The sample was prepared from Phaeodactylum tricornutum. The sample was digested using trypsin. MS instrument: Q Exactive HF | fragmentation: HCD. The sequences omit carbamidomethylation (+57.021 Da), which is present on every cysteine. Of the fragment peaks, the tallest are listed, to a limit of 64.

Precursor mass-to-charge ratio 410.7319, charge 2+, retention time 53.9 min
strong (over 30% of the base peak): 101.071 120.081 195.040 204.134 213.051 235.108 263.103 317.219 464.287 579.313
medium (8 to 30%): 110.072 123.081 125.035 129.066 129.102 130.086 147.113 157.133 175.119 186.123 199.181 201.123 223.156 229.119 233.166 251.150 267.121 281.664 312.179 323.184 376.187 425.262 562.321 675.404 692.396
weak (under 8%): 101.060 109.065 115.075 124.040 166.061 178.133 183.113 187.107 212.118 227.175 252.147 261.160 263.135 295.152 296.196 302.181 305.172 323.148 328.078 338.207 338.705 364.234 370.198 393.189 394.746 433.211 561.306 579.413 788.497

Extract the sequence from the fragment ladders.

The precursor at m/z 410.7319, charge 2+, has a neutral mass of 819.449 Da.

We read the y series from the C-terminus, starting from water plus a proton (19.018):
y1 147.113: +128.095 = K
y2 204.134: +57.021 = G
y3 317.219: +113.085 = L/I
y4 464.287: +147.068 = F
y5 579.313: +115.026 = D
y6 692.396: +113.083 = L/I
Remainder from the last y ion to MH+: 128.06 = possibly Q, or A + G (order not shown)

From these steps alone: {128.06}LDFLGK. Each L may be isoleucine.

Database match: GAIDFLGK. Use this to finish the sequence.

Gap 128.06 -> GA (128.059)
Calculated mass 819.449 Da; observed 819.449 Da.

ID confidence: 0.99
Annotation: a2 at 101.071, immonium F at 120.081, b2 at 129.066, y1-H2O at 129.102, y1-NH3 at 130.086, y1 at 147.113, y2-H2O at 186.123, y2-NH3 at 187.107, y2 at 204.134, y3 at 317.219, int. IDF at 376.187, int. DFLG at 433.211, y4 at 464.287, y5-H2O at 561.306, y5 at 579.313, y6 at 692.396